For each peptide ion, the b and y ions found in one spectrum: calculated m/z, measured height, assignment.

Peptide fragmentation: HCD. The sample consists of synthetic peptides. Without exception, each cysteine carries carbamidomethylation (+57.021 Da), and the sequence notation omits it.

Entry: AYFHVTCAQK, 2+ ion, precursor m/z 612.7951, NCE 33
- [147.11, 30] [y1]
- [235.11, 44] [b2]
- [275.17, 10] [y2]
- [346.21, 10] [y3]
- [382.18, 5] [b3]
- [422.21, 78] [y7 2+]
- [440.19, 6] [b7 2+]
- [495.74, 57] [y8 2+]
- [506.24, 22] [y4]
- [519.24, 31] [b4]
- [577.28, 13] [y9 2+]
- [607.29, 79] [y5]
- [618.30, 27] [b5]
- [706.36, 100] [y6]
- [719.35, 15] [b6]
- [843.41, 65] [y7]
- [879.38, 15] [b7]
- [950.42, 23] [b8]
- [990.48, 33] [y8]
- [1078.48, 7] [b9]

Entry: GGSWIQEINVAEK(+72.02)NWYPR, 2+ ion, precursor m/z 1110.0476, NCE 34
- [175.12, 78] [y1]
- [202.08, 11] [b3]
- [272.17, 68] [y2]
- [388.16, 17] [b4]
- [435.24, 31] [y3]
- [621.31, 12] [y4]
- [935.47, 25] [y6]
- [1064.52, 30] [y7]
- [1135.55, 84] [y8]
- [1234.62, 35] [y9]
- [1348.66, 100] [y10]
- [1461.75, 55] [y11]
- [1590.79, 35] [y12]
- [1718.85, 32] [y13]

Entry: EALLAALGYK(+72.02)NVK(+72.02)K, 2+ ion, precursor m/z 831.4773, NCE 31
- [147.11, 88] [y1]
- [201.09, 82] [b2]
- [314.17, 72] [b3]
- [347.23, 26] [y2]
- [446.30, 5] [y3]
- [498.29, 27] [b5]
- [560.34, 34] [y4]
- [569.33, 32] [b6]
- [658.37, 2] [b12 2+]
- [682.41, 43] [b7]
- [731.44, 1] [y12 2+]
- [760.46, 33] [y5]
- [902.50, 10] [b9]
- [923.52, 50] [y6]
- [980.54, 100] [y7]
- [1093.63, 23] [y8]
- [1164.66, 44] [y9]
- [1216.66, 5] [b11]
- [1235.70, 32] [y10]
- [1315.73, 1] [b12]
- [1348.78, 9] [y11]

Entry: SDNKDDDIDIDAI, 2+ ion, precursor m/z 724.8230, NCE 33
- [132.10, 25] [y1]
- [203.07, 10] [b2]
- [203.14, 28] [y2]
- [317.11, 3] [b3]
- [318.17, 6] [y3]
- [395.65, 4] [b7 2+]
- [445.20, 6] [b4]
- [452.19, 3] [b8 2+]
- [509.70, 17] [b9 2+]
- [560.23, 11] [b5]
- [623.76, 2] [b11 2+]
- [675.26, 15] [b6]
- [790.28, 46] [b7]
- [903.37, 30] [b8]
- [1018.40, 100] [b9]
- [1131.48, 7] [b10]
- [1246.51, 15] [b11]
- [1317.54, 2] [b12]

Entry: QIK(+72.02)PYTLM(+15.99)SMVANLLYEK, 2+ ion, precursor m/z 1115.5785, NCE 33
- [147.11, 57] [y1]
- [242.15, 49] [b2]
- [276.16, 61] [y2]
- [439.22, 73] [y3]
- [442.27, 100] [b3]
- [552.30, 36] [y4]
- [850.47, 58] [y7]
- [1063.55, 32] [b8]
- [1314.64, 36] [y11]
- [1788.89, 50] [y15]